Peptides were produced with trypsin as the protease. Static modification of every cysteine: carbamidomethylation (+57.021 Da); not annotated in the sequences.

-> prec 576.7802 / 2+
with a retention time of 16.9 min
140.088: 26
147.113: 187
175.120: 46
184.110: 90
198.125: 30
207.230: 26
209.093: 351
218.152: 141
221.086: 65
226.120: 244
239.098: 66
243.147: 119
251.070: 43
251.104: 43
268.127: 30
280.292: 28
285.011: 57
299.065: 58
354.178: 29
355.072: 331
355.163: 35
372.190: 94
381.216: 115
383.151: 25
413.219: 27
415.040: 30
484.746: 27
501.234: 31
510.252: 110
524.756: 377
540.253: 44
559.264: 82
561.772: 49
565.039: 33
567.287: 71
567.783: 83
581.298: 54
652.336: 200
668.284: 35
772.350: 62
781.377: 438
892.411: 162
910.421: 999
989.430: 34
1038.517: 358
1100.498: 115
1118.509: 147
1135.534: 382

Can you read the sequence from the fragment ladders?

Precursor at m/z 576.7802 and 2+, hence neutral mass 1151.546 Da.

y ions in order from the C-terminus, measured from water plus a proton (19.018):
y1 147.113: +128.095 = K
y2 218.152: +71.039 = A
y3 381.216: +163.064 = Y
y4 510.252: +129.036 = E
y5 581.298: +71.046 = A
y6 652.336: +71.038 = A
y7 781.377: +129.041 = E
y8 910.421: +129.044 = E
y9 1038.517: +128.096 = K
The last y ion falls 114.04 short of MH+, which corresponds to N

Stepping through the b ions from the N-terminus, beginning from a proton (1.007):
b2 243.147: +242.140 = a gap (could be E + L/I, or K + N, in either order)
b3 372.190: +129.043 = E
b4 501.234: +129.044 = E
b? 772.350: +271.116 = a gap (could be D + R, in either order)
Final b -> MH+ less water: 362.19 = an unread stretch

NKEEAAEYAK, calculated mass 1151.546 Da, is the peptide that was matched.

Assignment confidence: almost certain
Peak assignments: 147.113 (y1) | 218.152 (y2) | 226.120 (b2-NH3) | 243.147 (b2) | 354.178 (b3-H2O) | 355.163 (b3-NH3) | 372.190 (b3) | 381.216 (y3) | 501.234 (b4) | 510.252 (y4) | 567.783 (p-H2O 2+) | 581.298 (y5) | 652.336 (y6) | 772.350 (b7) | 781.377 (y7) | 892.411 (y8-H2O) | 910.421 (y8) | 989.430 (b9-NH3) | 1038.517 (y9)